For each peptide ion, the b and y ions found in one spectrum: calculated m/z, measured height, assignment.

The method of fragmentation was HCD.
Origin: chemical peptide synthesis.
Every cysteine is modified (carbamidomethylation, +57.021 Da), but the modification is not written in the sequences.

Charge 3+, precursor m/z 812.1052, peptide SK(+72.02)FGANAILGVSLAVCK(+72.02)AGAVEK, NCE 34
[
	1217.652, 32 y11+
	1031.552, 24 b10+
	974.531, 25 b9+
	861.446, 59 b8+
	774.436, 41 y7+
	748.362, 100 b7+
	677.325, 29 b6+
	574.320, 71 y6+
	565.814, 11 b11++
	563.282, 9 b5+
	516.280, 37 b10++
	503.282, 65 y5+
	487.769, 31 b9++
	446.261, 29 y4+
	435.224, 21 b3+
	431.227, 36 b8++
	375.224, 39 y3+
	374.685, 30 b7++
	288.155, 60 b2+
	276.155, 37 y2+
	147.113, 29 y1+
]

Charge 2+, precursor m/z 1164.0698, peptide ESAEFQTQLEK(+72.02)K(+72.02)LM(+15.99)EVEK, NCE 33
[
	1635.851, 46 y12+
	1406.745, 57 y10+
	1293.661, 60 y9+
	1164.618, 100 y8+
	1034.479, 54 b9+
	964.502, 99 y7+
	764.386, 99 y6+
	651.302, 91 y5+
	504.266, 81 y4+
	288.119, 73 b3+
	276.155, 65 y2+
	147.113, 68 y1+
]

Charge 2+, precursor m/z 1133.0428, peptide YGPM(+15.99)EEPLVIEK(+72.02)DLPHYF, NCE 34
[
	1800.905, 5 y14+
	1671.863, 8 y13+
	1542.820, 59 y12+
	1332.683, 15 y10+
	1233.615, 36 y9+
	1120.531, 24 y8+
	1032.471, 6 b9+
	991.488, 26 y7+
	933.402, 6 b8+
	791.372, 10 y6+
	723.265, 19 b6+
	676.345, 16 y5+
	594.223, 10 b5+
	563.261, 100 y4+
	466.208, 41 y3+
	465.180, 19 b4+
	329.150, 6 y2+
	318.145, 24 b3+
	221.092, 7 b2+
]

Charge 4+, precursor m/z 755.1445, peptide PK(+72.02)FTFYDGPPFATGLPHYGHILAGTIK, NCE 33
[
	1476.832, 5 y14+
	1306.727, 59 y12+
	1209.674, 9 y11+
	1072.615, 16 y10+
	1028.472, 36 b8+
	1024.060, 5 y20++
	995.549, 8 y19++
	971.451, 9 b7+
	947.023, 64 y18++
	909.552, 20 y9+
	898.496, 18 y17++
	856.424, 22 b6+
	856.422, 22 b15++
	852.530, 6 y8+
	824.962, 26 y16++
	789.444, 21 y15++
	738.920, 8 y14++
	715.471, 6 y7+
	693.361, 33 b5+
	664.035, 33 y19+++
	653.867, 54 y12++
	649.321, 5 b17+++
	631.684, 6 y18+++
	605.341, 7 y11++
	602.387, 13 y6+
	546.292, 12 b4+
	514.740, 4 b8++
	489.303, 14 y5+
	486.229, 3 b7++
	445.245, 21 b3+
	428.716, 5 b6++
	418.266, 9 y4+
	361.245, 6 y3+
	298.176, 25 b2+
	260.197, 4 y2+
	147.113, 100 y1+
]

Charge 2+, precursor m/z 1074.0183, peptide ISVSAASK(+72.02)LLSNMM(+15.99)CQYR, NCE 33
[
	929.530, 21 b9+
	816.446, 33 b8+
	529.298, 16 b6+
	466.241, 45 y3+
	458.261, 33 b5+
	387.224, 15 b4+
	338.182, 48 y2+
	201.123, 57 b2+
	175.119, 100 y1+
]

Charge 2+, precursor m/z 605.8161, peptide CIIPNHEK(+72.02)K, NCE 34
[
	1064.519, 1 b8+
	1050.594, 2 y8+
	937.510, 30 y7+
	824.426, 100 y6+
	727.373, 7 y5+
	613.330, 14 y4+
	532.763, 2 b8++
	476.271, 6 y3+
	469.259, 6 y7++
	432.705, 3 b7++
	412.717, 14 y6++
	364.190, 1 y5++
	347.229, 11 y2+
	147.113, 4 y1+
]

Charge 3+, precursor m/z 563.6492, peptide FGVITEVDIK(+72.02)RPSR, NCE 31
[
	1171.643, 1 y9+
	1042.600, 1 y8+
	943.532, 1 y7+
	861.435, 1 b8+
	828.505, 2 y6+
	771.436, 50 y13++
	757.914, 1 b13++
	742.925, 22 y12++
	715.421, 1 y5+
	714.398, 1 b12++
	693.391, 100 y11++
	665.872, 1 b11++
	636.849, 98 y10++
	586.325, 21 y9++
	521.804, 14 y8++
	518.297, 1 b5+
	472.270, 5 y7++
	417.250, 1 b4+
	414.756, 31 y6++
	359.204, 10 y3+
	358.214, 2 y5++
	304.166, 25 b3+
	205.097, 39 b2+
	175.119, 13 y1+
]

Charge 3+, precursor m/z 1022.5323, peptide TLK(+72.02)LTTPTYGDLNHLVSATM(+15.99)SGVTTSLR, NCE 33
[
	1438.757, 21 y14+
	1326.171, 9 y25++
	1325.673, 22 y13+
	1269.629, 24 y24++
	1226.604, 48 y12+
	1168.581, 46 y22++
	1139.573, 10 y11+
	1069.531, 10 y20++
	1068.535, 11 y10+
	987.999, 9 y19++
	820.452, 12 y8+
	733.420, 8 y7+
	676.399, 8 y6+
	577.330, 15 y5+
	528.339, 9 b4+
	415.255, 100 b3+
	288.203, 6 y2+
	215.139, 20 b2+
	175.119, 29 y1+
]